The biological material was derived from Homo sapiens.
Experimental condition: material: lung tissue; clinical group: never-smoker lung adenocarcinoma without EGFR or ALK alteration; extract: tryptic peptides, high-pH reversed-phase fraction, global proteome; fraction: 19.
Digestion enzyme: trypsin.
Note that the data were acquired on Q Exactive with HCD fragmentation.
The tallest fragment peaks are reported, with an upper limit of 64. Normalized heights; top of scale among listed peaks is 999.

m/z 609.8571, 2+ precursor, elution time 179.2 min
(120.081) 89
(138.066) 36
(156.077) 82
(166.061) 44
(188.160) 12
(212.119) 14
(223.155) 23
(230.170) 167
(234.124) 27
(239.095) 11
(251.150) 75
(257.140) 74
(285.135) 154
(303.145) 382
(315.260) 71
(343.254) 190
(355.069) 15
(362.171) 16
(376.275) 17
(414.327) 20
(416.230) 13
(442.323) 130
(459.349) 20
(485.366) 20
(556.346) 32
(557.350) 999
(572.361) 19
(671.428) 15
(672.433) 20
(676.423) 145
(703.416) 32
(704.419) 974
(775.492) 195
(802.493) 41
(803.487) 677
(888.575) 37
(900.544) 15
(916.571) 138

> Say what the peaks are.
303.145 y2 +HF
416.230 y3 +I
343.254 b1 +[TMT6plex]-L
442.323 b2 +V
557.350 b3 +D
704.419 b4 +F
803.487 b5 +V
916.571 b6 +I
285.135 y2-H2O
315.260 a1
414.327 a2
676.423 a4
775.492 a5
888.575 a6
223.155 internal IH-CO
251.150 internal IH
362.171 internal VDF
120.081 imm F
230.170 intact tag

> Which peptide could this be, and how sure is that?
[TMT6plex]-LVDFVIHF
Assignment confidence: 99%
Not ruled out: -

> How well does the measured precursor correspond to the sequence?
theoretical_mz=609.8578; error=-1.2 ppm.

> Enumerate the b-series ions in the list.
b1, b2, b3, b4, b5 and b6.

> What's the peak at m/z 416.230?
The m/z 416.230 peak is y3, meaning the last 3 residues (IHF), charge 1+.

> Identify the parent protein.
Actin-related protein 2/3 complex subunit 4 (ARPC4, P59998), residues 131 to 138.